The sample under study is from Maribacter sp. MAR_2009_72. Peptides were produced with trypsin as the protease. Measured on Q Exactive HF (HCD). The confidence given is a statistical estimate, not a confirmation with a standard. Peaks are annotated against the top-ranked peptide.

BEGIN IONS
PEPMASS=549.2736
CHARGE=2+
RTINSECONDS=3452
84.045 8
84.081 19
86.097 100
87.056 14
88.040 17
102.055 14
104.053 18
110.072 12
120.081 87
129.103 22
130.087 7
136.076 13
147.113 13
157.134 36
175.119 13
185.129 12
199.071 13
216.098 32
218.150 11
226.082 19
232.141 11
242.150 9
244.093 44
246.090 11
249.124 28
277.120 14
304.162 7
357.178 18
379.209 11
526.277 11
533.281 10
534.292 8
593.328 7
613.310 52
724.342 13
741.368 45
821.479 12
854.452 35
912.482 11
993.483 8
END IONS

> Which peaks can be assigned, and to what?
- imm L/I, 86.097
- imm F, 120.081
- y5, 613.310
- y6, 741.368
- b2, 244.093
- y7, 854.452
- a2, 216.098
- b2-H2O, 226.082
- b3, 357.178
- a1, 87.056
- imm E, 102.055
- y1, 175.119
- y6-NH3, 724.342
- y2, 232.141
- y4, 526.277
- y3, 379.209
- LQ internal, 242.150
- imm E-H2O, 84.045

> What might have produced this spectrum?
NELQSFFGR, 99%

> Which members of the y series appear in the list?
y1, y2, y3, y4, y5, y6 and y7.

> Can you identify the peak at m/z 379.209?
m/z 379.209 = y3; the last 3 residues (FGR), charge 1+.

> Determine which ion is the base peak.
m/z 86.097: imm L/I, the immonium ion of leucine or isoleucine.

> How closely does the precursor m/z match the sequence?
Theory gives m/z 549.2724; the error is then +2.3 ppm.